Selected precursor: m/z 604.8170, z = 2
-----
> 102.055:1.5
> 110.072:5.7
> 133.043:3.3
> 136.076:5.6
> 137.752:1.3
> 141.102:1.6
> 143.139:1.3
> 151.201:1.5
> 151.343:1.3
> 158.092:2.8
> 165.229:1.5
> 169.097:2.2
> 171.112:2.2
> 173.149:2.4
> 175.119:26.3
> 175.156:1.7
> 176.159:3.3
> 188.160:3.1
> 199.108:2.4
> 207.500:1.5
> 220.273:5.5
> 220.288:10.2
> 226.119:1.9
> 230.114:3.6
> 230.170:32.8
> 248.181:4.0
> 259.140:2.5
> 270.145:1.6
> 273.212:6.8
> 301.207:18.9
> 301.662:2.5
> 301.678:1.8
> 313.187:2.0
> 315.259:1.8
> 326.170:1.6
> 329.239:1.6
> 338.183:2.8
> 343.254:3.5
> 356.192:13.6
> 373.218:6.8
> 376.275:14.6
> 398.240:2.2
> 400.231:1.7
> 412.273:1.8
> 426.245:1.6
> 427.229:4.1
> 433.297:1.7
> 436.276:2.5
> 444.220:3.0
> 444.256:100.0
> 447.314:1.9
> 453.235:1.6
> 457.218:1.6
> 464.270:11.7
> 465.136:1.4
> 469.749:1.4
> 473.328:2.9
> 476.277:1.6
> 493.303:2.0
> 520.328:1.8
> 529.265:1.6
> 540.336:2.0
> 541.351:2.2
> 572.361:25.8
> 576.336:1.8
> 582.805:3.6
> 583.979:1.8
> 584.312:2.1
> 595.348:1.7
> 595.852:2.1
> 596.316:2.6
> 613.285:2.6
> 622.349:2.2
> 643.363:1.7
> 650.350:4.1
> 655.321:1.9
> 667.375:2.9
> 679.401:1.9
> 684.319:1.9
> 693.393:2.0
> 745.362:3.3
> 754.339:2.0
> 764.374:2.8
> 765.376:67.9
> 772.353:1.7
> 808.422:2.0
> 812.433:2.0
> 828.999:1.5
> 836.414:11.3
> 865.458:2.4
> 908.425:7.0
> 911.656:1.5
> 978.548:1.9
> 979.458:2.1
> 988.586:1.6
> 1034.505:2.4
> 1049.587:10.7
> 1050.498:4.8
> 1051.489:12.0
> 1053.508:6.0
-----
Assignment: (+229.16)-AYWDAPTR (very high)
Calculated mass: 1207.6189 Da | Error: +0.5 ppm | Explained intensity: 60% | Cleavages seen: 6 of 7 | Species: Oceanidesulfovibrio marinus | Observed mass: 1207.619 Da
Assignments:
  175.119 y1
  373.218 y3
  444.256 y4
  745.362 y6
  908.425 y7
  301.207 b1
  464.270 b2
  650.350 b3
  765.376 b4
  836.414 b5
  1034.505 b7
  158.092 y1-NH3
  259.140 y2-NH3
  356.192 y3-NH3
  426.245 y4-H2O
  427.229 y4-NH3
  273.212 a1
  436.276 a2
  622.349 a3
  808.422 a5
  141.102 internal AP-CO
  169.097 internal AP
  171.112 internal PT-CO
  199.108 internal PT
  270.145 internal APT
  136.076 imm(Y)
  230.170 tag ion

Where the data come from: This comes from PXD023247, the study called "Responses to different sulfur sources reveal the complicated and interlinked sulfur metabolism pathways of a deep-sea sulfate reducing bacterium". Species sampled: Oceanidesulfovibrio marinus. Experimental condition: run type: fraction series; strain: CS1; material: cells. The proteins were cleaved with trypsin. MS2 spectra: HCD, acquired on Q Exactive Plus.